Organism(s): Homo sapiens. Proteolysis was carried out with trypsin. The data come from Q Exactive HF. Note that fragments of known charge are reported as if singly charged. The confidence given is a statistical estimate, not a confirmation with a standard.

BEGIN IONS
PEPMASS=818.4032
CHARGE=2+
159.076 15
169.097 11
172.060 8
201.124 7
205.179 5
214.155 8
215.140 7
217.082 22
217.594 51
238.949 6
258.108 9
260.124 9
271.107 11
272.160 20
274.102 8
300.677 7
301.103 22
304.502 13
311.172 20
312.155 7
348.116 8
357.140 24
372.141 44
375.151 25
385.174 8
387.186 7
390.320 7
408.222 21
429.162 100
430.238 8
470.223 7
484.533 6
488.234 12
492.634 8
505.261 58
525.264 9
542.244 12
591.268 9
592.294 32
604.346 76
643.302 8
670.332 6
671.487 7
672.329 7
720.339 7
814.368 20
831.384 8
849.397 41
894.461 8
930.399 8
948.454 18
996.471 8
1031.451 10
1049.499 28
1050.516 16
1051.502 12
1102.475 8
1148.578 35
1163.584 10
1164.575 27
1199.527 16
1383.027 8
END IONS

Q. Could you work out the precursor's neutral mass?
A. A neutral mass of 1634.792 Da follows from (m/z − 1.00728) × 2.

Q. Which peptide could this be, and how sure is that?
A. TDTGIVTVEQSPSSSK
Certainty: very high, 99%
Other contenders: n/a

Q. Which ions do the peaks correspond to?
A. 217.082 -> b2, 272.160 -> internal-TGI, 274.102 -> internal-DTG, 357.140 -> b4-H2O, 375.151 -> b4, 387.186 -> internal-DTGI, 470.223 -> b5-H2O, 488.234 -> b5, 505.261 -> y5, 525.264 -> y10++, 592.294 -> y6, 670.332 -> b7-H2O, 720.339 -> y7, 831.384 -> y8-H2O, 849.397 -> y8, 948.454 -> y9, 1049.499 -> y10, 1148.578 -> y11

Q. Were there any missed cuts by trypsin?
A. None present.

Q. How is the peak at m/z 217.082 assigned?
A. m/z 217.082 is due to b2, that is, the first 2 residues (TD), charge 1+.